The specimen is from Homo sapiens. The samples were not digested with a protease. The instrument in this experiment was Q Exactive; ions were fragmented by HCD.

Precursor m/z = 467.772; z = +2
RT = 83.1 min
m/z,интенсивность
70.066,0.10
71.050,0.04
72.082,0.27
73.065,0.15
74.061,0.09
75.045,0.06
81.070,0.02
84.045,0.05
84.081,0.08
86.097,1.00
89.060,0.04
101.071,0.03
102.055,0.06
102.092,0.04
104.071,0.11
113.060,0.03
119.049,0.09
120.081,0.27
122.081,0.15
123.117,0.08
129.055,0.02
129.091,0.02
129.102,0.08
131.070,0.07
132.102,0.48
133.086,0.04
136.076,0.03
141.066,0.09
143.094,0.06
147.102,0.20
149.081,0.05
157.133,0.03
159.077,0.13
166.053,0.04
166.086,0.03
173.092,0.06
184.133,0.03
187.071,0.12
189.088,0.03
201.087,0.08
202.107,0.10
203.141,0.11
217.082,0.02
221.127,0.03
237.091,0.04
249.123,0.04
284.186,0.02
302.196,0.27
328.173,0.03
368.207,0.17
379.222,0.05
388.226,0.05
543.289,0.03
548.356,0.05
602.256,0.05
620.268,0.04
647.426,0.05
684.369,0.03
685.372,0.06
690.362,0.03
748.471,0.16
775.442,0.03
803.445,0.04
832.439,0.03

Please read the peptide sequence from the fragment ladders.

With a charge of 2+, the precursor at m/z 467.772 amounts to 933.529 Da as a neutral molecule.

Reading the y ions from the C-terminus, with water plus a proton (19.018) as the start:
y1 132.102: +113.084 = L/I
y? 548.356: +416.254 = residues left unassigned
y? 647.426: +99.070 = V
y? 748.471: +101.045 = T
What is left from the last y ion to MH+: 186.07 = possibly W, or A + D, or E + G (order not shown)

b series read N-terminus first; origin at a proton (1.007):
b? 187.071: +186.064 = possibly W, or A + D, or E + G (order not shown)
b? 543.289: +356.218 = residues left unassigned
b? 690.362: +147.073 = F
b? 803.445: +113.083 = L/I
MH+ - H2O - last b ion: 113.08 = L/I

Given the precursor mass, the b ion at 543.289 and the y ion at 548.356 break bonds that are 156.10 apart: R

So far the sequence reads <gap 186.064>TVRFLL, with masses in place of the unread parts. Mass does not tell L from I, so L stands for either.

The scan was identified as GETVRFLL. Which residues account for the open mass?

GE weighs 186.064, for the gap of 186.064.
The whole peptide comes to 933.528 Da, against 933.529 measured.

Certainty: very high
Marked peaks:
86.10,Imm-L/I
132.10,y1
72.08,Imm-V
120.08,Imm-F
748.47,y6
159.08,a2
187.07,b2
74.06,Imm-T
102.06,Imm-E
647.43,y5
548.36,y4
84.05,Imm-E-H2O
803.45,b7
690.36,b6
543.29,b5
775.44,a7